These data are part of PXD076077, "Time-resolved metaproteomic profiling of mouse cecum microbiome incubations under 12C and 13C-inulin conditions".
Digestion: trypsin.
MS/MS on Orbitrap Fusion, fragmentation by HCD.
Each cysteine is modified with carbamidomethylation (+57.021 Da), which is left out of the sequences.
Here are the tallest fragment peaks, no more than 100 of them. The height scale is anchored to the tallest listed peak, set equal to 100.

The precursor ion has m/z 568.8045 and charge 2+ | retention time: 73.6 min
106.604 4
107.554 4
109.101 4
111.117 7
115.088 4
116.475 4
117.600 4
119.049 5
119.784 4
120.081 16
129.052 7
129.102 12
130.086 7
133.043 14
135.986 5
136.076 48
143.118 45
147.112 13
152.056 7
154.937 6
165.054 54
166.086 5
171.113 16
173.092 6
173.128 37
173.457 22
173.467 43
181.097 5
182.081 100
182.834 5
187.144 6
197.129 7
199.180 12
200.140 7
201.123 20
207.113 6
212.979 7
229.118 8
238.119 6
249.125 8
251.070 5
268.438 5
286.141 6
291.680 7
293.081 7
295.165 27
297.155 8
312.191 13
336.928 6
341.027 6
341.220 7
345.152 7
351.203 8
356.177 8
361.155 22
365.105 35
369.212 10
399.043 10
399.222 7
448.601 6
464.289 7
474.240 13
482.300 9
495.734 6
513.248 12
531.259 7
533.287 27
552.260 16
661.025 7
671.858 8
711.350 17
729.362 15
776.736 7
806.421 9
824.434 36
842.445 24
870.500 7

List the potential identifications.
SLCLGPTLIY, 0.99

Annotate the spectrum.
133.043: imm. C(cam), 136.076: imm. Y, 173.128: a2, 182.081: y1, 201.123: b2, 295.165: y2, 312.191: internal-PTL, 361.155: b3, 369.212: internal-LGPT, 474.240: b4, 513.248: b5-H2O, 531.259: b5, 711.350: b7-H2O, 729.362: b7, 824.434: b8-H2O, 842.445: b8

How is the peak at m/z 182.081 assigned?
The peak at m/z 182.081 is the ion y1, which here means the last residue (Y), charge 1+.

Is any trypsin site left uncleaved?
None were missed.

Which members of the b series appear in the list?
b2, b3, b4, b5, b7 and b8.

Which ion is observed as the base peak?
m/z 182.081 represents y1, namely the last residue (Y), charge 1+.